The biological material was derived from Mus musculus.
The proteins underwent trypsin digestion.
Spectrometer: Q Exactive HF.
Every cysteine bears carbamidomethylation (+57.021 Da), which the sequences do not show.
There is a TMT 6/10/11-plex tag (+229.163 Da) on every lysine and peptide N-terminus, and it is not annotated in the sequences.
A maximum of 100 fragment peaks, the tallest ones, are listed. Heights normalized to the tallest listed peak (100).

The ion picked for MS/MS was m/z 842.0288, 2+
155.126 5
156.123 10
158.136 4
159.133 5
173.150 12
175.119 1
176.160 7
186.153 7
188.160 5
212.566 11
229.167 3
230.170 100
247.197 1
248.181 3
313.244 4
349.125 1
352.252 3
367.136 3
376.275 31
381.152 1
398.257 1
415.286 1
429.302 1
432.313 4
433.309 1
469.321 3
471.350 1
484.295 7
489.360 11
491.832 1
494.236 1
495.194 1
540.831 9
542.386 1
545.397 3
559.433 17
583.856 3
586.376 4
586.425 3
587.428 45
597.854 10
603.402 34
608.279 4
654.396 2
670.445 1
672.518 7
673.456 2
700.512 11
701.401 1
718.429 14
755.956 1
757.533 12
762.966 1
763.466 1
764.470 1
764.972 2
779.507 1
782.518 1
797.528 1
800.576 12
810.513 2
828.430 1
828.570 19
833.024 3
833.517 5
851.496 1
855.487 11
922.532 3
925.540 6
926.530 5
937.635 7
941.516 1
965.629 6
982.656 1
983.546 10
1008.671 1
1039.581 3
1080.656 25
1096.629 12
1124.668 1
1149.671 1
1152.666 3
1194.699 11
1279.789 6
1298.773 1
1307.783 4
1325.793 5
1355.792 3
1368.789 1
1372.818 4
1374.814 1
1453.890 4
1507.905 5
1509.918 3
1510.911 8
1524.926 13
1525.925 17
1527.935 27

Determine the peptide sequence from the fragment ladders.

Precursor at m/z 842.0288 and 2+, hence neutral mass 1682.043 Da.

The y-ion series, read from the C-terminus, with a start of 19.018 (water plus a proton):
y1 376.275: +357.257 = K(+229.16)
y2 489.360: +113.085 = L/I
y3 603.402: +114.042 = N
y4 718.429: +115.027 = D
y5 855.487: +137.058 = H
y6 926.530: +71.043 = A
y7 983.546: +57.016 = G
y8 1096.629: +113.083 = L/I
Delta (MH+ - last y): 586.42 = K(+229.16) with the terminal +229.16

Series: b; read from: N-terminus; start: a proton (1.007):
b1 587.428: +586.421 = K(+229.16) with the terminal +229.16
b2 700.512: +113.084 = L/I
b3 757.533: +57.021 = G
b4 828.570: +71.037 = A
b5 965.629: +137.059 = H
b6 1080.656: +115.027 = D
b7 1194.699: +114.043 = N
b8 1307.783: +113.084 = L/I
Last b -> MH+ - H2O (whole peptide): 357.26 = K(+229.16)

So the match is KLGAHDNLK, and its mass works out to 1682.045 Da. Telling L from I takes more than these masses.

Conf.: 0.99
Peak annotations: 230.170 is tag ion, 367.136 is internal HDN, 376.275 is y1, 381.152 is internal GAHD, 471.350 is y2-H2O, 489.360 is y2, 540.831 is b6++, 559.433 is a1, 586.376 is y3-NH3, 587.428 is b1, 597.854 is b7++, 603.402 is y3, 654.396 is b8++, 672.518 is a2, 700.512 is b2, 701.401 is y4-NH3, 718.429 is y4, 757.533 is b3, 800.576 is a4, 828.570 is b4, 833.024 is p-H2O++, 833.517 is p-NH3++, 855.487 is y5, 926.530 is y6, 937.635 is a5, 965.629 is b5, 983.546 is y7, 1080.656 is b6, 1096.629 is y8, 1194.699 is b7, 1279.789 is a8, 1307.783 is b8